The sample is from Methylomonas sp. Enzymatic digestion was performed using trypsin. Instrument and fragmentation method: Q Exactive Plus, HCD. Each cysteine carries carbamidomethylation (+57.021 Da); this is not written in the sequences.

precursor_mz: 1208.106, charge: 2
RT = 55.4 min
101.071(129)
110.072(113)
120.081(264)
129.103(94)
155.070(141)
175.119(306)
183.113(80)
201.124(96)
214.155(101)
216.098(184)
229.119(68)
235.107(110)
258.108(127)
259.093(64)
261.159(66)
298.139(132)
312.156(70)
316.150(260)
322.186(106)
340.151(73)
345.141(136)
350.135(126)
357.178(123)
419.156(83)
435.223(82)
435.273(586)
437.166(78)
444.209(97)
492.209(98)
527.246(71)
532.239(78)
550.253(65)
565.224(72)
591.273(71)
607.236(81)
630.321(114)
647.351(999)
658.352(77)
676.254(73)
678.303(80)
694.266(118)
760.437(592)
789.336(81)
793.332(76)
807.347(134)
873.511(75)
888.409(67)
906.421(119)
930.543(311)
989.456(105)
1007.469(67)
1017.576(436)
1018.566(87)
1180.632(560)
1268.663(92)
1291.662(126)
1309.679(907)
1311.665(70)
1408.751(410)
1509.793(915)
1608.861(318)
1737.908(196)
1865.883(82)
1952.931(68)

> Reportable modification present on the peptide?
Negative.

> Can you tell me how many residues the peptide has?
Residue count: 21.

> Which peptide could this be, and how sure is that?
LSDFSQEVTVEYSGILPDLFR - 0.99

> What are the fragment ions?
101.071: imm. Q
120.081: imm. F
175.119: y1
183.113: b2-H2O
201.124: b2
216.098: internal SQ
229.119: internal EV
235.107: internal FS
258.108: internal QE
261.159: internal LF
298.139: b3-H2O
316.150: b3
322.186: y2
345.141: internal SQE
350.135: internal SDF
357.178: internal QEV
435.273: y3
437.166: internal SDFS
444.209: internal SQEV
492.209: internal FSQE
532.239: b5-H2O
550.253: b5
630.321: y5-NH3
647.351: y5
678.303: b6
760.437: y6
789.336: b7-H2O
807.347: b7
873.511: y7
888.409: b8-H2O
906.421: b8
930.543: y8
989.456: b9-H2O
1007.469: b9
1017.576: y9
1180.632: y10
1291.662: y11-H2O
1309.679: y11
1408.751: y12
1509.793: y13
1608.861: y14
1737.908: y15